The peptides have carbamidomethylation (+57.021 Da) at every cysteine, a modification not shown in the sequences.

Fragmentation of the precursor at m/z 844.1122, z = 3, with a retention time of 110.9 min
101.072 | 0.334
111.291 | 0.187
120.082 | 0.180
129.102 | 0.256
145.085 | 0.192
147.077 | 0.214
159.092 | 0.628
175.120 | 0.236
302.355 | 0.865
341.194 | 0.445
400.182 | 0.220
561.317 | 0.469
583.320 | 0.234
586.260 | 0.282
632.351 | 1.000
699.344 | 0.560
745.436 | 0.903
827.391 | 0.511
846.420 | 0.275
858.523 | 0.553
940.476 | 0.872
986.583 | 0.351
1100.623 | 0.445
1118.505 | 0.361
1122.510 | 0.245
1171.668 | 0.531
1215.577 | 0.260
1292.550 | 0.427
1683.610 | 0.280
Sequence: (fo)-KQDWIFSGQLQANGALIASLWR - 75%
Annotated peaks: 175.120 y1 +R; 561.317 y4 +SLW; 632.351 y5 +A; 745.436 y6 +I; 858.523 y7 +L; 986.583 y9 +GA; 1100.623 y10 +N; 1171.668 y11 +A; 400.182 b3 +(fo)-KQD; 586.260 b4 +W; 699.344 b5 +I; 846.420 b6 +F; 1118.505 b9 +SGQ; 129.102 a1; 101.072 Imm-Q; 120.082 Imm-F; 159.092 Imm-W

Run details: The sample was taken from Saccharomyces cerevisiae. Sample details: material: isolated mitochondria; extract: digitonin-solubilised protein complexes, blue native gel slice; fraction: gel slice 113. The enzyme used for digestion was trypsin. Data acquired on Orbitrap Exploris 480.